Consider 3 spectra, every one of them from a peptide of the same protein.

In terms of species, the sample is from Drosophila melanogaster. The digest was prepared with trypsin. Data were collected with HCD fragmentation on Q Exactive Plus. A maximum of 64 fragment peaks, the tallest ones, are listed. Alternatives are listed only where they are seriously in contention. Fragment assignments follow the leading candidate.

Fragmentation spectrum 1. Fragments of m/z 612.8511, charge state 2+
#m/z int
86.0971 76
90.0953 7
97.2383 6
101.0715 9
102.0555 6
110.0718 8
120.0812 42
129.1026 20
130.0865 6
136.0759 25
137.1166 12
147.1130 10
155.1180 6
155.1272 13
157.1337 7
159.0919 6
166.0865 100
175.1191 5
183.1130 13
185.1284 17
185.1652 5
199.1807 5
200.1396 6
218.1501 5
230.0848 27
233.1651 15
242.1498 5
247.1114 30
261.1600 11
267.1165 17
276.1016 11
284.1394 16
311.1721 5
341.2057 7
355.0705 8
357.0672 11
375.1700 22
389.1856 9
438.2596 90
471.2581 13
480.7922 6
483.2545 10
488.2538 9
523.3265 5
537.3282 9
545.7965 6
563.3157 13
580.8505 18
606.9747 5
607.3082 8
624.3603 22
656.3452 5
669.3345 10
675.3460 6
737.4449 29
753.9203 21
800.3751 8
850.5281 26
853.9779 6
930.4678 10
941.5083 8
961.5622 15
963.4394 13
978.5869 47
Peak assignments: {"y1": 155.1272, "y2": 341.2057, "y3": 438.2596, "y4": 537.3282, "y5": 624.3603, "y6": 737.4449, "y7": 850.5281, "y8": 978.5869, "y9(2+)": 563.3157, "b2": 247.1114, "b3": 375.1700, "b4": 488.2538, "y1-H2O": 137.1166, "y8-NH3": 961.5622, "y8-H2O(2+)": 480.7922, "b2-CH4SO": 183.1130, "b3-CH4SO": 311.1721, "prec-CH4SO(2+)": 580.8505, "int(QL)": 242.1498, "int(M[+15.9949]Q)": 276.1016, "int(PW)": 284.1394, "int(M[+15.9949]QL)": 389.1856, "imm(L/I)": 86.0971, "imm(Q)": 101.0715, "imm(W)": 159.0919}
Candidate sequences:
#1 VM[+15.9949]QLLSVPWK[+8.0142], probability 99%

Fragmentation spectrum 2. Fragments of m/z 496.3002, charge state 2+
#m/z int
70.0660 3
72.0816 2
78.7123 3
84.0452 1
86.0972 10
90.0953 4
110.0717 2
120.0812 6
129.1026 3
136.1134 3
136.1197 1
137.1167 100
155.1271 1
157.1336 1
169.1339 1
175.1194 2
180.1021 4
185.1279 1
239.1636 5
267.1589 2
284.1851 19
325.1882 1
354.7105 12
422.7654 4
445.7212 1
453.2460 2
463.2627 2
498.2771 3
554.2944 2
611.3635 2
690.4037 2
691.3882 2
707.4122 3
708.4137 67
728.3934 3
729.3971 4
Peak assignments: {"y1": 155.1271, "y4": 498.2771, "y5": 611.3635, "y6": 708.4137, "y6(2+)": 354.7105, "y7(2+)": 422.7654, "b2": 284.1851, "y1-H2O": 137.1167, "y6-H2O": 690.4037, "y6-NH3": 691.3882, "b2-NH3": 267.1589, "int(PLN)": 325.1882, "int(PLNQ)": 453.2460, "int(PLNQT)": 554.2944, "imm(P)": 70.0660, "imm(Q-NH3)": 84.0452, "imm(L/I)": 86.0972, "imm(F)": 120.0812}
Candidate sequences:
#1 FK[+8.0142]PLNQTK[+8.0142], probability 99%

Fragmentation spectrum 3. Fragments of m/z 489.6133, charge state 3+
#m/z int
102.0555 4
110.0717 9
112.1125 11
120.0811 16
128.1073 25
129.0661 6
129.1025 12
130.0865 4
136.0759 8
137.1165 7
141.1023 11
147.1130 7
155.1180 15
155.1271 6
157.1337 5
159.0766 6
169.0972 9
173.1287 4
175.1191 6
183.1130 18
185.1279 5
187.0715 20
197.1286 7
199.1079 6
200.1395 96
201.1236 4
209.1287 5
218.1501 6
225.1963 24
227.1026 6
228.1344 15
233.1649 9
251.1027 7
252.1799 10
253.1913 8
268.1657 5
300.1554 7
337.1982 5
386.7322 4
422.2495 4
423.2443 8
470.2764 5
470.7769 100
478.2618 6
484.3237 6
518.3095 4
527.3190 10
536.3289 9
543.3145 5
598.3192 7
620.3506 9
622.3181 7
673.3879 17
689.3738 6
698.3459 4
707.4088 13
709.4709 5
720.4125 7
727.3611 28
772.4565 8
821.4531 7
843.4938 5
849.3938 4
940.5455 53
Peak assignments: {"y1": 155.1271, "y2": 252.1799, "y4": 423.2443, "y5": 536.3289, "y6": 673.3879, "y6(2+)": 337.1982, "y7": 772.4565, "y7(2+)": 386.7322, "y8": 843.4938, "y8(2+)": 422.2495, "y9": 940.5455, "y9(2+)": 470.7769, "y10(2+)": 527.3190, "y12(2+)": 620.3506, "b2": 228.1344, "y1-H2O": 137.1165, "a2": 200.1395, "int(PA-CO)": 141.1023, "int(AL-CO)": 157.1337, "int(DA-CO)": 159.0766, "int(PA)": 169.0972, "int(AL)": 185.1279, "int(DA)": 187.0715, "int(PAV)": 268.1657, "int(IDA)": 300.1554, "int(PAVHI)": 518.3095, "imm(H)": 110.0717}
Candidate sequences:
#1 NIDALPAVHIGNPK[+8.0142], probability 99%

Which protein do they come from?
Phenylalanine--tRNA ligase beta subunit (beta-PheRS, Q9VCA5).

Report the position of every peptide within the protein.
FKPLNQTK (183-190), NIDALPAVHIGNPK (428-441), VMQLLSVPWK (516-525).

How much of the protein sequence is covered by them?
Of 589 residues, they cover 32 (5%).